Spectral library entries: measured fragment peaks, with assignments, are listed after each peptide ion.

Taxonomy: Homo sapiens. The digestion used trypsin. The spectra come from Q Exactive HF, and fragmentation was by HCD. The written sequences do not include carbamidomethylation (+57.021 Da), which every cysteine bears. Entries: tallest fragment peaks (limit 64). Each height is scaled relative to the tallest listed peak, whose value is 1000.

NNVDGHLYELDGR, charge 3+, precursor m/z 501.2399
1) 120.081; 118
2) 129.102; 177
3) 130.087; 72
4) 136.076; 289 imm. Y
5) 142.061; 70
6) 147.113; 91
7) 153.102; 150
8) 158.092; 58 y1-NH3
9) 167.045; 109
10) 167.093; 56 int GH-CO
11) 175.119; 135 y1
12) 178.053; 58
13) 181.098; 84
14) 183.113; 58
15) 184.072; 261
16) 186.124; 76
17) 195.040; 107
18) 195.088; 191 int GH
19) 205.879; 77
20) 212.066; 209 b2-NH3
21) 220.926; 98
22) 223.155; 54 int HL-CO
23) 224.103; 109
24) 229.093; 242 b2
25) 232.140; 1000 y2
26) 250.017; 106
27) 251.150; 61 int HL
28) 252.098; 51
29) 266.112; 95
30) 274.055; 80
31) 286.656; 177
32) 292.103; 54
33) 294.108; 55
34) 304.022; 53
35) 308.171; 73 int GHL
36) 310.114; 329 int DGH
37) 315.002; 62
38) 347.167; 270 y3
39) 366.970; 56
40) 381.188; 64
41) 392.214; 131
42) 409.184; 63 int VDGH
43) 423.199; 85 int DGHL
44) 460.251; 260 y4
45) 460.288; 174
46) 463.250; 52
47) 512.746; 60
48) 530.264; 153 y9 2+
49) 559.357; 79
50) 571.284; 75 y5-H2O
51) 572.304; 148
52) 578.771; 58 y10-H2O 2+
53) 587.778; 266 y10 2+
54) 589.294; 355 y5
55) 603.214; 49
56) 637.315; 102 y11 2+
57) 660.405; 122
58) 694.329; 60 y12 2+
59) 752.356; 745 y6
60) 815.353; 66
61) 865.440; 500 y7
62) 889.308; 64
63) 928.435; 157
64) 1174.540; 52 y10
Confidence in the match: 99%

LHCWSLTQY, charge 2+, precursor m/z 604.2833
1) 120.081; 713
2) 129.066; 119
3) 129.102; 553
4) 130.065; 452
5) 130.086; 252
6) 136.076; 1000 imm. Y
7) 147.113; 286
8) 157.133; 133
9) 159.092; 115 imm. W
10) 165.055; 249
11) 166.061; 176
12) 173.128; 122
13) 175.119; 204
14) 175.144; 111
15) 176.020; 91
16) 178.053; 488
17) 182.081; 507 y1
18) 195.077; 90
19) 197.129; 130
20) 199.180; 243
21) 201.123; 125
22) 206.135; 104
23) 207.113; 230
24) 210.025; 445
25) 212.021; 108
26) 212.103; 166
27) 215.139; 119
28) 219.149; 131
29) 220.926; 153
30) 223.155; 128 a2
31) 227.175; 110
32) 230.114; 356
33) 234.124; 98
34) 235.107; 138
35) 247.108; 193
36) 251.150; 573 b2
37) 276.192; 88
38) 292.129; 560 y2-H2O
39) 293.113; 548 y2-NH3
40) 298.098; 124
41) 304.016; 112
42) 310.140; 117 y2
43) 316.163; 99
44) 333.108; 149
45) 347.117; 158
46) 394.161; 117 y3-NH3
47) 411.181; 431 b3
48) 416.138; 103 int CWS-H2O
49) 434.149; 119 int CWS
50) 447.256; 621
51) 597.260; 109 b4
52) 647.314; 126
53) 666.282; 258 b5-H2O
54) 684.292; 324 b5
55) 688.344; 89
56) 767.328; 136
57) 775.370; 108
58) 779.369; 192 b6-H2O
59) 791.370; 181
60) 793.384; 199
61) 797.376; 268 b6
62) 880.415; 258 b7-H2O
63) 972.385; 123
64) 980.462; 110
Confidence in the match: 99%